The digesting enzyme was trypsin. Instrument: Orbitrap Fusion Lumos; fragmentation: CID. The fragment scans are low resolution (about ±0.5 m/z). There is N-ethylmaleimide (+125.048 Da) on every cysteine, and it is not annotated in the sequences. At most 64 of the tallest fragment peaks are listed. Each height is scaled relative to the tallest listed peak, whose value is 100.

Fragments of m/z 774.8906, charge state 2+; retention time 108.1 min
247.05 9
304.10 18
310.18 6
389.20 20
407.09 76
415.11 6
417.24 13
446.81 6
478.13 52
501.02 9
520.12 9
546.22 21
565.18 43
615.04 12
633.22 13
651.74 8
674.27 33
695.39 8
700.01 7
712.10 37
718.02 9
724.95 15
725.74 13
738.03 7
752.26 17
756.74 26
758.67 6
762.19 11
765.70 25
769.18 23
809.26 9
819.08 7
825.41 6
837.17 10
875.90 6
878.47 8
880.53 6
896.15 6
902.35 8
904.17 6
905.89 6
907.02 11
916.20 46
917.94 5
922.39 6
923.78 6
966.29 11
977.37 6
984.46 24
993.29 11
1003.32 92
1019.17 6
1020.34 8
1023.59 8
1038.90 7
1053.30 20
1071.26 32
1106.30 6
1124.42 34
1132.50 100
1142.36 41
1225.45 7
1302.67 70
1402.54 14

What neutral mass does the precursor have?
1547.767 Da, from (m/z − 1.00728) × 2.

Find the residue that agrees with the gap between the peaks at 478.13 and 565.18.
The separation is 87.05, consistent with serine (S) at residue mass 87.03.

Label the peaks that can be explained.
y(2) 310.18, y(3) 407.09, y(4) 478.13, y(5) 565.18, y(6) 712.10, y(7) 769.18, y(8) 916.20, y(9) 1003.32, y(10) 1132.50, y(12) 1302.67, y(12)++ 651.74, b(2) 247.05, b(3) 304.10, b(4) 417.24, b(5) 546.22, b(6) 633.22, b(8) 837.17, b(9) 984.46, b(10) 1071.26, b(11) 1142.36, b(13) 1402.54, y(6)-NH3 695.39, b(6)-H2O 615.04, b(7)-H2O 762.19, b(8)-H2O 819.08, b(9)-H2O 966.29, b(10)-H2O 1053.30, b(11)-H2O 1124.42, a(8) 809.26, a(4) or y(3)-H2O 389.20, y(7)-NH3 or a(7) 752.26, p-H2O++ 765.70

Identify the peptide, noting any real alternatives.
VFGLESFGFSAPYK (prob. 99%)

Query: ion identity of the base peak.
The peak at m/z 1132.50 is the ion y(10), which here means the last 10 residues (ESFGFSAPYK), charge 1+.

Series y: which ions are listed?
y2, y3, y4, y5, y6, y7, y8, y9, y10 and y12.

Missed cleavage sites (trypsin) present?
Count: 0.